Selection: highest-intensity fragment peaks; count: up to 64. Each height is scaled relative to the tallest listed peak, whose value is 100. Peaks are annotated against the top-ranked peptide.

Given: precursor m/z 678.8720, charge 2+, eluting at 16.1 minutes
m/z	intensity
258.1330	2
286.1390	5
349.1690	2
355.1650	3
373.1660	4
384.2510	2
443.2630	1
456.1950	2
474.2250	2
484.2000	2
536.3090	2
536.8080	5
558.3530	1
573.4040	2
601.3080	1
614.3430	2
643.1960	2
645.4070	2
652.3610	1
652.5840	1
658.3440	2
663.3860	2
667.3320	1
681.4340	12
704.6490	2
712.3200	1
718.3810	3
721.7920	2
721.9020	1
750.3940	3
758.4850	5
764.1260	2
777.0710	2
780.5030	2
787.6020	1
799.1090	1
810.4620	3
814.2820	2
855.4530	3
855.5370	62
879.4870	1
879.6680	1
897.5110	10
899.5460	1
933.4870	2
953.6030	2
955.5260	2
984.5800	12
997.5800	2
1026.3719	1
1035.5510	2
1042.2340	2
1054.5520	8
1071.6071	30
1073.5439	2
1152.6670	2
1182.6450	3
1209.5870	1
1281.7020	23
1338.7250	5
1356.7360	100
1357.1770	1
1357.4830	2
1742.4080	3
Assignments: 645.4070 = y(6) | 758.4850 = y(7) +L | 855.5370 = y(8) +P | 984.5800 = y(9) +E | 1071.6071 = y(10) +S | 536.3090 = y(10)++ | 614.3430 = y(12)++ +GV | 286.1390 = b(3) +(ac)-SGV | 373.1660 = b(4) +S | 1054.5520 = b(10) | 1182.6450 = b(11) +K | 1281.7020 = b(12) +V | 1152.6670 = y(11)-H2O | 355.1650 = b(4)-H2O | 484.2000 = b(5)-H2O | 1356.7360 = parent | 681.4340 = internal PLSRVK
Candidates, best first:
1. (ac)-SGVSEPLSRVKVG, probability 0.99
Elemental formula: C58H101N17O20; Calculated monoisotopic mass: 1355.7409 Da; Intensity explained: 74%; From protein: Protein-tyrosine kinase 2-beta (Ptk2b, P70600); Position in protein: 2-14; Species: Rattus norvegicus

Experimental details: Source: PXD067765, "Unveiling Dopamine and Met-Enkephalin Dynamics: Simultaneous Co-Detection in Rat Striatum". The biological material was derived from Rattus norvegicus. Conditions of this sample: material: striatal slice releasate; extract: C18 microbead capture. Was there a digestion step? No, the peptides were measured without protease treatment. Acquisition was done on timsTOF Pro 2.